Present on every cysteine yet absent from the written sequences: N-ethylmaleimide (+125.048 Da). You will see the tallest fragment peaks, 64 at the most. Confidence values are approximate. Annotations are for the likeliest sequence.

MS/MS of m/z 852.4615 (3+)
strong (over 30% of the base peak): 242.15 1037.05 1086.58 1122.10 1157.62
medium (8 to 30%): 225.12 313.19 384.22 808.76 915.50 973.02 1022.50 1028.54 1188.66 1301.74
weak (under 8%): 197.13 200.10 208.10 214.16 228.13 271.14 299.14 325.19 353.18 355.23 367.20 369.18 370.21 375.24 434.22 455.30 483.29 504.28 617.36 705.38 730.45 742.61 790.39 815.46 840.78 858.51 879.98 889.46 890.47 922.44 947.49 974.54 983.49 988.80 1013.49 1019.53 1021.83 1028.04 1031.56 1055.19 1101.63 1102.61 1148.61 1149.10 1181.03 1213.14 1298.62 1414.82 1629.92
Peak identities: 375.24 y3 +SLR, 504.28 y4 +E, 617.36 y5 +L, 730.45 y6 +L, 858.51 y7 +Q, 1101.63 y9 +KD, 1188.66 y10 +S, 1301.74 y11 +L, 1414.82 y12 +L, 1629.92 y14 +SQ, 815.46 y14++, 879.98 y15++ +E, 915.50 y16++ +A, 973.02 y17++ +D, 1037.05 y18++ +Q, 1086.58 y19++ +V, 1122.10 y20++ +A, 1157.62 y21++ +A, 242.15 b2 +LQ, 313.19 b3 +A, 384.22 b4 +A, 483.29 b5 +V, 1013.49 b10, 1028.04 y18-H2O++, 1028.54 y18-NH3++, 1148.61 y21-H2O++, 1149.10 y21-NH3++, 1213.14 y22-NH3++, 225.12 b2-NH3, 367.20 b4-NH3, 214.16 a2, 455.30 a5, 200.10 int. QA, 228.13 int. VQ, 271.14 int. QAA, 355.23 int. QLL, 370.21 int. QAAV
ID: LQAAVQDAESQLLSKDQLLESLR
Estimated confidence: 99%
Modifications: none; Formula: C109H187N31O39; Error: +0.9 ppm; Explained intensity: 82%; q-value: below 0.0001; Source protein: Golgin-245 (Golgin245, Q9W1R3); Location: 438-460; Order taken from the database: L1-Q2, K15-D16, S21-R23

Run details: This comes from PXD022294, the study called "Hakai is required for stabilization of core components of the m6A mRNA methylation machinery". Sample: Drosophila melanogaster. Sample details: strain: S2R+; material: cells; genotype: control knockdown (lacZ dsRNA). Enzymatic digestion was performed using trypsin. Acquisition: HCD on Q Exactive Plus.